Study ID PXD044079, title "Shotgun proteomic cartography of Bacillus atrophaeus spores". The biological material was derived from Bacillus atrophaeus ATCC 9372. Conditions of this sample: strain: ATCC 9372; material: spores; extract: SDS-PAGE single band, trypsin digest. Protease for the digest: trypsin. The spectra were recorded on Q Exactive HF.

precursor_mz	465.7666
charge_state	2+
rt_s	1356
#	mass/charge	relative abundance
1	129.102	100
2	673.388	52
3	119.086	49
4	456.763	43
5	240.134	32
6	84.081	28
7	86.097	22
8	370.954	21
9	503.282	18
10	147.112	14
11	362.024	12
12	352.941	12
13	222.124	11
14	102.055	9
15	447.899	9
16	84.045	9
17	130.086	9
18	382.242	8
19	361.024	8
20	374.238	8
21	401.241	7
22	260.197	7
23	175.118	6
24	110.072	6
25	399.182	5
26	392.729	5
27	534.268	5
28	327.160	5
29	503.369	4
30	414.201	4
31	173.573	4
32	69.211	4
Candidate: EKGIENLK
Certainty: 99%
Next best: n/a
Mods: none | Chemical formula: C40H71N11O14 | Error: +0.5 ppm | Matched intensity: 69% | Taxon: Bacillus atrophaeus | Stretches of unproven order: G3-I4
Labelled peaks: immonium E-H2O 84.05, immonium K-NH3 84.08, immonium L/I 86.10, a1+ 102.06, y1-H2O+ 129.10, y1-NH3+ 130.09, y1+ 147.11, b2-H2O+ 240.13, y2+ 260.20, b6-H2O++ 327.16, y3+ 374.24, y7-NH3++ 392.73, y7++ 401.24, GIEN internal 414.20, precursor-H2O++ 456.76, y4+ 503.28, y6+ 673.39